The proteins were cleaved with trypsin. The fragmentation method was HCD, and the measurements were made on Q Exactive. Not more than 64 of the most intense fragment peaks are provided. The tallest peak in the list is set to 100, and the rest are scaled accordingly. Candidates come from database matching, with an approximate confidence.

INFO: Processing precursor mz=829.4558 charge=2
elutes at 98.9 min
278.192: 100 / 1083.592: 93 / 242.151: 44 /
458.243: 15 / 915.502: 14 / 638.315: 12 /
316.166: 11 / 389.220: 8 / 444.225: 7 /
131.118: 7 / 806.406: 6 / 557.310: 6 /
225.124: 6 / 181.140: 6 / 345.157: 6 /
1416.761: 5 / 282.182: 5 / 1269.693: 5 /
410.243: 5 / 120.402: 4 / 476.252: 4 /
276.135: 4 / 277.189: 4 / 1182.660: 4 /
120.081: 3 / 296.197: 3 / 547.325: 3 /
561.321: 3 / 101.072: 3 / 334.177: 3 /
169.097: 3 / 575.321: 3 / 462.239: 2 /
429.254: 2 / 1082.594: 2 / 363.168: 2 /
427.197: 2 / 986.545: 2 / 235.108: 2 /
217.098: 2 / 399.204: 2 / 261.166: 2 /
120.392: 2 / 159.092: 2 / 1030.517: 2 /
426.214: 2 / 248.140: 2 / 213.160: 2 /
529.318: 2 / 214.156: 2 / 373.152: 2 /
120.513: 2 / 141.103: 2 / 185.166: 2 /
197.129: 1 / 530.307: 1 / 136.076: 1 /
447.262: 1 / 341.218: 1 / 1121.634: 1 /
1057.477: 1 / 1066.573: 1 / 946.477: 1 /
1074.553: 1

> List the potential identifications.
IQFSVPAPPSQLDPR[+6.0201] - 99%

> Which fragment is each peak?
181.140: y1 | 278.192: y2 | 915.502: y8 | 986.545: y9 | 1083.592: y10 | 1182.660: y11 | 1269.693: y12 | 1416.761: y13 | 242.151: b2 | 389.220: b3 | 476.252: b4 | 575.321: b5 | 261.166: y2-NH3 | 1066.573: y10-NH3 | 225.124: b2-NH3 | 458.243: b4-H2O | 557.310: b5-H2O | 214.156: a2 | 547.325: a5 | 141.103: internal-PA-CO | 169.097: internal-PA | 197.129: internal-VP | 217.098: internal-FS-H2O | 235.108: internal-FS | 248.140: internal-QF-CO | 276.135: internal-QF | 316.166: internal-FSV-H2O | 334.177: internal-FSV | 345.157: internal-QFS-H2O | 363.168: internal-QFS | 462.239: internal-QFSV | 638.315: internal-PPSQLD | 101.072: imm Q | 120.081: imm F

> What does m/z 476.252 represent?
m/z 476.252 corresponds to b4, i.e. the first 4 residues (IQFS), charge 1+.